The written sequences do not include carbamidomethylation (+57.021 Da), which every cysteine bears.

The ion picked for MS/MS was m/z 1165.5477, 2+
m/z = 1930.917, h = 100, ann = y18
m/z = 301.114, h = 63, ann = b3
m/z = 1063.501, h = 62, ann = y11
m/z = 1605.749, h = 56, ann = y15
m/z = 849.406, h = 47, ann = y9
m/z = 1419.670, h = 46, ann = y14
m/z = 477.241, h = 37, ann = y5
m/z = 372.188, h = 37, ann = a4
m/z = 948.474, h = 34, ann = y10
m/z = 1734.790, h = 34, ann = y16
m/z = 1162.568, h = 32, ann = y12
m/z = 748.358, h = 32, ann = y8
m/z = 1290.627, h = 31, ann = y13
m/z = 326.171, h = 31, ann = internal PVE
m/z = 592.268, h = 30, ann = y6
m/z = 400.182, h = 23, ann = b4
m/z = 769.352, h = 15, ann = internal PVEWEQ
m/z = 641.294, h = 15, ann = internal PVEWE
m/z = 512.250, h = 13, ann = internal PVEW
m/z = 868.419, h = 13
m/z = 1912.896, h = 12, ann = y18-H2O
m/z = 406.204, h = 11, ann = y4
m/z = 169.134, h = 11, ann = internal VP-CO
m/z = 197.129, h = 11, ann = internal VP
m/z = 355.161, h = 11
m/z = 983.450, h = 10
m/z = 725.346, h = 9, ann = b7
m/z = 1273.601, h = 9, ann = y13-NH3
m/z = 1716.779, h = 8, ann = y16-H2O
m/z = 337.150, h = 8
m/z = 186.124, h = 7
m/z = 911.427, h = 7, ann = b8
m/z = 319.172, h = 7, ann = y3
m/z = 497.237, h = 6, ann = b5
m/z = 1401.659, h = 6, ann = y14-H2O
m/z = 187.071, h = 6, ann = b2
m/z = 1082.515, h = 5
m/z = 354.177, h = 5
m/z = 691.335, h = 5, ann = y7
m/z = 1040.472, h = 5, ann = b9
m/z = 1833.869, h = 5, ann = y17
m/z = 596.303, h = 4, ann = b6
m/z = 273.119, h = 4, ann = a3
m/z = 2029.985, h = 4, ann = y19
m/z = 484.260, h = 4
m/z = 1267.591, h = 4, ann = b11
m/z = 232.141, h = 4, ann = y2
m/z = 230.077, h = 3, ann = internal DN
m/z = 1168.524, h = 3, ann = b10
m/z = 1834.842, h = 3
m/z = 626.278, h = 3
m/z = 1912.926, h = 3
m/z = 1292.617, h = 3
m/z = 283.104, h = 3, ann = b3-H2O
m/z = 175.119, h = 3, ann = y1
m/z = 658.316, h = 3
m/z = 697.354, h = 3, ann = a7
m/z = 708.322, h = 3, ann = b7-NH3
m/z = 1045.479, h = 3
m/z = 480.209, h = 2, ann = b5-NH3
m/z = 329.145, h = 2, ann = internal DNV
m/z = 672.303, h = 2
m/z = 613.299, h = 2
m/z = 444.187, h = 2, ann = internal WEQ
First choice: ADNVPVEWEQVDVTGVDASSGR
Chance of being right: 0.99
Competing matches: nothing close
PTMs: none
Formula: C98H152N28O38
Calculated mass: 2329.0822 Da
Mass error: -0.6 ppm
Share of listed intensity explained: 91%
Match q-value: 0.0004
Protein match: Isocitrate dehydrogenase [NAD] subunit 1, mitochondrial (BJF96_g6384, A0A2J8BZZ0)
Organism: Verticillium dahliae
Order taken from the database: A1-D2

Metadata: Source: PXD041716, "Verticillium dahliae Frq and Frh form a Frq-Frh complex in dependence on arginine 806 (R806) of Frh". Taxonomy: Verticillium dahliae JR2. The sample: strain: JR2; material: mycelium; medium: simulated xylem medium; time: 2 days; extract: GFP pull-down eluate. Proteolysis was carried out with trypsin. Measurements were performed with Q Exactive HF as the instrument. Where isotope peaks gave a fragment's charge, it was converted to its singly charged m/z.